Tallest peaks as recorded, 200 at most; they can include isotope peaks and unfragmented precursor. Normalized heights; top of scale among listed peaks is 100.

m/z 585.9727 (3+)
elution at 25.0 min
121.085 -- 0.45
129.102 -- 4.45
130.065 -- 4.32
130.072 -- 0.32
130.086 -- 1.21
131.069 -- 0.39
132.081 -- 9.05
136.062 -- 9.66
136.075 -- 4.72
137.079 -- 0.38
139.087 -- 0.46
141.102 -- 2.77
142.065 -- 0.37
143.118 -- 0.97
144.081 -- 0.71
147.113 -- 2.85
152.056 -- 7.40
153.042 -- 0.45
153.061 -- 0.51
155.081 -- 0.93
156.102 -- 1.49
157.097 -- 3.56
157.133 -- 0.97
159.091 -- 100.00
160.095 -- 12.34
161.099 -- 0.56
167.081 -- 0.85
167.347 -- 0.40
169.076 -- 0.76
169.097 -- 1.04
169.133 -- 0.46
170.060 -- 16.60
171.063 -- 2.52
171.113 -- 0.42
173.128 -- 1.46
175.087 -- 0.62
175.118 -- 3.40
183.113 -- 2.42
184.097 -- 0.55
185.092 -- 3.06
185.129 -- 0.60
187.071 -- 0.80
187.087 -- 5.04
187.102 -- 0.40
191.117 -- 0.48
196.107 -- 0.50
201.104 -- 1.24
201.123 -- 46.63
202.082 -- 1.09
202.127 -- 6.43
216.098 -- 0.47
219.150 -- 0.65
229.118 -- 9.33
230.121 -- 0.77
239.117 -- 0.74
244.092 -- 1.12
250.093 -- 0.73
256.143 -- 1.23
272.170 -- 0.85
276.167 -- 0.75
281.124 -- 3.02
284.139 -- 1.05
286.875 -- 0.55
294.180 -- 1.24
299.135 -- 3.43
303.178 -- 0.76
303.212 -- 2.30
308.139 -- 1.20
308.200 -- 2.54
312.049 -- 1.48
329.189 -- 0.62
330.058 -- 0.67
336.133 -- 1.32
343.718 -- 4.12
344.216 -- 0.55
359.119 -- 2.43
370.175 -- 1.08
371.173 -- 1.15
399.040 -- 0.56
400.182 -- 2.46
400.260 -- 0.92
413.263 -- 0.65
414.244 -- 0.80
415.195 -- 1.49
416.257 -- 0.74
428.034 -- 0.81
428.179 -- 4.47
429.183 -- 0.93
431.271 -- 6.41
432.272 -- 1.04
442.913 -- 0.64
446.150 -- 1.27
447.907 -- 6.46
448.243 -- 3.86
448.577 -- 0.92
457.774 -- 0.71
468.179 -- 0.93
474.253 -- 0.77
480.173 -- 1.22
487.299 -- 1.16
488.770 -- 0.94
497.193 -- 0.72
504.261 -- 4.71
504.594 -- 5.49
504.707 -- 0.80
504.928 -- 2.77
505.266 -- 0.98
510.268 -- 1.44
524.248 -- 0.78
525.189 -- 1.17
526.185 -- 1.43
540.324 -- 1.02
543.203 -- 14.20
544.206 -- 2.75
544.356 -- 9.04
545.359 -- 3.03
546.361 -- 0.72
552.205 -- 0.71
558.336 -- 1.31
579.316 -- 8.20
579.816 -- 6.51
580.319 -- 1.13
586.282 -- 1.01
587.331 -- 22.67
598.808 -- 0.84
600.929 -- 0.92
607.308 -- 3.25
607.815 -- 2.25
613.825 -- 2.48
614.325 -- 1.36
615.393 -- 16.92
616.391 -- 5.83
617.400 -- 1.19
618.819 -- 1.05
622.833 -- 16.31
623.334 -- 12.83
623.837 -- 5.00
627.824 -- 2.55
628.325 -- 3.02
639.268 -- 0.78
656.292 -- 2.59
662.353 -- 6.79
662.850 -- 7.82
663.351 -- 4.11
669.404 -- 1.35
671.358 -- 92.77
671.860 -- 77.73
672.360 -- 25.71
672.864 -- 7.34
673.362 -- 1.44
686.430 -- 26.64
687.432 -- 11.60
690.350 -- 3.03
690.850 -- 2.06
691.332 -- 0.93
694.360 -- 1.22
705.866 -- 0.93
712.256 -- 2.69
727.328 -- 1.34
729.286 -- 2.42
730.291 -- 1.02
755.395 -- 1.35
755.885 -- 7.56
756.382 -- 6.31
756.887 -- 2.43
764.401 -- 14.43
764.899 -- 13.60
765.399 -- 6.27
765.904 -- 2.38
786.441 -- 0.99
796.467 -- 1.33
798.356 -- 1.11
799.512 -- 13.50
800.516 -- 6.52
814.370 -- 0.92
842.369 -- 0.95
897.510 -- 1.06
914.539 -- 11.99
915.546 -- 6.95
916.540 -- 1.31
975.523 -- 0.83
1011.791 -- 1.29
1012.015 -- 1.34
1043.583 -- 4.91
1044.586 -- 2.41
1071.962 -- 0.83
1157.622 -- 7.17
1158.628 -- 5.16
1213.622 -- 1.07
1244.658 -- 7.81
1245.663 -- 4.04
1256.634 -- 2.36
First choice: DIWPSNEDIAALQRK (very strong)
PTMs: none; Molecular formula: C77H122N22O25; Theoretical neutral mass: 1754.8951 Da; Intensity explained: 79%; Bonds covered: 13 of 14; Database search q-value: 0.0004; Organism: Caulobacter vibrioides; Measured neutral mass: 1754.896 Da
Ions assigned: {"159.09": "imm(W)", "671.36": "y12++", "671.86": "y12++ iso1", "201.12": "a2", "686.43": "y6", "672.36": "y12++ iso2", "615.39": "y5", "622.83": "y11++", "764.40": "y13++", "543.20": "internal PSNED", "764.90": "y13++ iso1", "799.51": "y7", "623.33": "y11++ iso1", "160.10": "imm(W) iso1", "914.54": "y8", "687.43": "y6 iso1", "229.12": "b2", "544.36": "y4", "579.32": "y10++", "662.85": "y12-NH3++", "1244.66": "y11", "755.89": "y13-NH3++", "672.86": "y12++ iso3", "1157.62": "y10", "915.55": "y8 iso1", "662.35": "y12-H2O++", "800.52": "y7 iso1", "579.82": "y10++ iso1", "447.91": "y12+++", "202.13": "a2 iso1", "431.27": "y3", "756.38": "y13-NH3++ iso1", "765.40": "y13++ iso2", "616.39": "y5 iso1", "1158.63": "y10 iso1", "623.84": "y11++ iso2", "1043.58": "y9", "428.18": "internal PSNE", "129.10": "y1-H2O", "343.72": "y6++", "663.35": "y12-NH3++ iso1", "1245.66": "y11 iso1", "448.24": "y12+++ iso1", "157.10": "internal PS-CO", "299.14": "internal PSN", "185.09": "internal PS", "545.36": "y4 iso1", "281.12": "internal PSN-H2O", "147.11": "y1", "544.21": "internal PSNED iso1", "656.29": "internal PSNEDI", "308.20": "y5++", "613.83": "y11-H2O++", "359.12": "internal NED", "756.89": "y13-NH3++ iso2", "1044.59": "y9 iso1", "765.90": "y13++ iso3", "303.21": "y2", "415.20": "b3", "614.33": "y11-H2O++ iso1", "755.40": "y13-H2O++", "669.40": "y6-NH3", "446.15": "internal SNED", "256.14": "internal WP-CO", "130.09": "y1-NH3", "617.40": "y5 iso2", "371.17": "internal WPS", "580.32": "y10++ iso2", "244.09": "internal NE", "202.08": "internal SN", "897.51": "y8-NH3", "284.14": "internal WP", "432.27": "y3 iso1", "157.13": "internal IA-CO", "842.37": "b7", "429.18": "internal PSNE iso1", "814.37": "a7", "400.26": "y7++", "448.58": "y12+++ iso2", "167.08": "internal PS-H2O", "414.24": "y3-NH3", "230.12": "b2 iso1", "546.36": "y4 iso2", "457.77": "y8++", "413.26": "y3-H2O", "185.13": "internal IA", "161.10": "imm(W) iso2", "344.22": "y6++ iso1", "216.10": "internal NE-CO"}

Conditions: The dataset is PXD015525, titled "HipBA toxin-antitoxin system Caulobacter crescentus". This one is from Caulobacter vibrioides NA1000. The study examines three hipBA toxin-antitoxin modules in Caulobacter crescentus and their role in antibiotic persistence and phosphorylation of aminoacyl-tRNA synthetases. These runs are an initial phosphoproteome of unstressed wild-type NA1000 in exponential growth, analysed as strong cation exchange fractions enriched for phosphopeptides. Cells lysed by pressure disruption, TCA/acetone protein precipitation, Lys-C/trypsin digestion, SCX fractionation, Fe-IMAC phosphopeptide enrichment; nano-LC C18 reversed phase, Q Exactive data-dependent MS/MS, positive mode. Sample conditions: strain: NA1000; material: cells; genotype: wild type; time: exponential phase; medium: PYE; extract: SCX fraction, IMAC phosphopeptide enrichment. The proteins had been digested by trypsin. The mass spectrometer used was Q Exactive, with HCD as the fragmentation method.